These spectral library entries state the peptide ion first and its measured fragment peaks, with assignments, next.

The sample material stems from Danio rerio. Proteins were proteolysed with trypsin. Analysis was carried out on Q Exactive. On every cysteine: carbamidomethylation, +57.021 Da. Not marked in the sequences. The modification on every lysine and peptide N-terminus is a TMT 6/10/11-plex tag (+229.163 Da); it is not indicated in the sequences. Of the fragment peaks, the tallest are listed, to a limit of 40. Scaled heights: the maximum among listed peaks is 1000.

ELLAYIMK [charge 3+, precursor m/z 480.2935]
[104.0534, 62] immonium M
[112.8953, 49]
[119.0496, 93]
[136.0760, 1000] immonium Y
[230.1704, 305] cleaved tag
[331.2178, 76] a1
[359.2125, 421] b1
[376.2762, 465] y1
[443.8199, 103]
[444.3029, 66] a2
[453.8501, 59]
[472.2969, 756] b2
[474.2939, 77] p-H2O³⁺
[507.3163, 930] y2
[547.3439, 83]
[557.3857, 212] a3
[585.3807, 906] b3
[620.3993, 98] y3
[656.4188, 886] b4
[791.4852, 60] a5
[819.4815, 70] b5
Posterior probability: 99%